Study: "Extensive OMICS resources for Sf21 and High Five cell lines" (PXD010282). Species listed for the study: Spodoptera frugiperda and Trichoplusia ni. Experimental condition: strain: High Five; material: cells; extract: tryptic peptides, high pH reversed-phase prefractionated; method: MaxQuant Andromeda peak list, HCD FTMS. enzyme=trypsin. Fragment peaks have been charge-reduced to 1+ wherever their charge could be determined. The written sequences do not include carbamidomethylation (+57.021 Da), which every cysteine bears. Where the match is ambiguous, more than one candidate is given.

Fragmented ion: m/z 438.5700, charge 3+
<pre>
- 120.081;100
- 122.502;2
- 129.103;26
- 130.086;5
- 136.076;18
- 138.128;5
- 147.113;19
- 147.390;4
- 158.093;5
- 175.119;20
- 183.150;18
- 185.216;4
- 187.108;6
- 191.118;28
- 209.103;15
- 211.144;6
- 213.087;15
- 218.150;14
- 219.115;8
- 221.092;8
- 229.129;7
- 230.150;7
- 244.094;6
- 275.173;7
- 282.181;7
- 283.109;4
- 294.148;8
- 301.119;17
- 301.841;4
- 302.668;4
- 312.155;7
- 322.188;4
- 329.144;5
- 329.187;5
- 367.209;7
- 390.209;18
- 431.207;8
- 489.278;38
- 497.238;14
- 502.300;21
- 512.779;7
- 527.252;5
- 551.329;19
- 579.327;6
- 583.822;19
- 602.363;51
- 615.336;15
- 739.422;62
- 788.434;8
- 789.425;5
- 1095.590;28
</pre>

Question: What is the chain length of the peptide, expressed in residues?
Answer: The peptide has 13 residues.

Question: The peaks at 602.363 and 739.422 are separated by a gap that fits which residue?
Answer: Peak-to-peak difference 137.059; matches histidine (H), residue mass 137.059.

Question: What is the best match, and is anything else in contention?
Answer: {"FAADGLHLVSGAR": 0.99}

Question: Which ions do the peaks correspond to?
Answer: y1 175.12, y4 390.21, y5 489.28, y6 602.36, y7 739.42, y10²⁺ 512.78, y11 1095.59, y12²⁺ 583.82, b2 219.12, y1-NH3 158.09, y2-NH3 229.13, a2 191.12, internal-VS 187.11, internal-ADG 244.09, imm F 120.08

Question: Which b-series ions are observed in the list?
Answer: b2.

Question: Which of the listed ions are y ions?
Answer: y1, y4, y5, y6, y7, y10, y11 and y12.

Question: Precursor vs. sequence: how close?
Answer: Calculated m/z 438.5702 implies an error of -0.5 ppm.